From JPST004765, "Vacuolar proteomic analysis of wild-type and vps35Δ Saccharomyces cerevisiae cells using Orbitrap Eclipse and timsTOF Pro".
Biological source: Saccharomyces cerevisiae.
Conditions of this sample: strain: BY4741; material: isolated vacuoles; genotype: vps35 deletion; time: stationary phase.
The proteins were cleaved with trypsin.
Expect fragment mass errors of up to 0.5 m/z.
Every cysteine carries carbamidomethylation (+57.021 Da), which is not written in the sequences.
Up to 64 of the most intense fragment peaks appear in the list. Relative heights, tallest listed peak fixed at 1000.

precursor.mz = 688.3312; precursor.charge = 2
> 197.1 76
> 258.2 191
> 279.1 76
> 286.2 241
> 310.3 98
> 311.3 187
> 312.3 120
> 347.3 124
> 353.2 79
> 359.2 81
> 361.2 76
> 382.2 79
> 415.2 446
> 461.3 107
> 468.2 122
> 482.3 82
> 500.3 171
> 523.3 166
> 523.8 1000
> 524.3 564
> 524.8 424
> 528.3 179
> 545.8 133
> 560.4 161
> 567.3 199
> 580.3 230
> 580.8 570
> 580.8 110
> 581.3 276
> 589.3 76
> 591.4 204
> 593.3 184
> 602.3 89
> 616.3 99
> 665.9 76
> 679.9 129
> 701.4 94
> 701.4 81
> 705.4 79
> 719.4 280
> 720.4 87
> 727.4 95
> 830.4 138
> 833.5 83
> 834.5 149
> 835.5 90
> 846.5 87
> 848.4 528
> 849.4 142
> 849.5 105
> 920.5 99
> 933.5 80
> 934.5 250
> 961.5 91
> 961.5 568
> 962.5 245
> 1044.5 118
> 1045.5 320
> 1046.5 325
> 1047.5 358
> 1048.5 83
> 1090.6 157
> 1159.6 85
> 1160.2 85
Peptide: N(+0.98)GLEIEEENLSK - 0.95
Precursor mass error: -2.6 ppm
Explained intensity: 32%
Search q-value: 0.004
Neutral mass: 1374.648 Da
Order not fixed by the main ion series: N1-G2, L10-K12
Marked peaks:
a3+	258.2
b3+	286.2
y3+	347.3
b4+	415.2
y4+	461.3
a5+	500.3
b5+	528.3
y9++	545.8
y10++	602.3
y6-H2O+	701.4
y6+	719.4
y6+ M+1	720.4
y7-H2O+	830.4
y7+	848.4
y7+ M+1	849.4
y8+	961.5
y8+ M+1	962.5
y9+	1090.6